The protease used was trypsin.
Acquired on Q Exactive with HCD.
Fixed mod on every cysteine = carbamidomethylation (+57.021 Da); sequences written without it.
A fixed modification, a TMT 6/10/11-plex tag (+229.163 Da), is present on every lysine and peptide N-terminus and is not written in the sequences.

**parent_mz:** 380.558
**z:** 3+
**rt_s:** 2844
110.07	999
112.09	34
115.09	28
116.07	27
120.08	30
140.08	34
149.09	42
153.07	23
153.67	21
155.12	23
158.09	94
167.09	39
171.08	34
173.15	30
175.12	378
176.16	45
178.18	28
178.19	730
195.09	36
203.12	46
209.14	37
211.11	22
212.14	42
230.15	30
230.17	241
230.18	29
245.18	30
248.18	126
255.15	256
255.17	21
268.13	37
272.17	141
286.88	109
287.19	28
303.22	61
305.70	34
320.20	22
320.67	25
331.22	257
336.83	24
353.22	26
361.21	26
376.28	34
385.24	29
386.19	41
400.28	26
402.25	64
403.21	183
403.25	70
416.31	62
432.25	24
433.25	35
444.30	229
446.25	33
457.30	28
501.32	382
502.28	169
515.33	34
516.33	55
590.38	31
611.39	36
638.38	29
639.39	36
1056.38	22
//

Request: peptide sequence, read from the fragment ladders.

For the precursor at m/z 380.558 in charge state 3+, the neutral mass is 1138.652 Da.

Reading the y ions from the C-terminus, with water plus a proton (19.018) as the start:
y1 175.12: +156.10 = R
y2 272.17: +97.05 = P
y3 403.21: +131.04 = M
y4 502.28: +99.07 = V
Remainder from the last y ion to MH+: 637.38 = a gap (residues unknown)

b series, read from the N-terminus, beginning at a proton (1.007):
b1 331.22: +330.21 = T with the terminal +229.16
b2 444.30: +113.08 = L/I
b3 501.32: +57.02 = G
b4 638.38: +137.06 = H

Record: peptide TLGHVMPR, matched; mass 1138.648 Da, calculated. Note that the steps do not separate L from I.

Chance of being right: 99%
Peak assignments: {"175.12": "y1", "272.17": "y2", "403.21": "y3", "502.28": "y4", "331.22": "b1", "444.30": "b2", "501.32": "b3", "638.38": "b4", "158.09": "y1-NH3", "255.15": "y2-NH3", "386.19": "y3-NH3", "303.22": "a1", "416.31": "a2", "167.09": "internal GH-CO", "195.09": "internal GH", "110.07": "H immonium", "112.09": "R-NH3 immonium", "230.17": "intact tag"}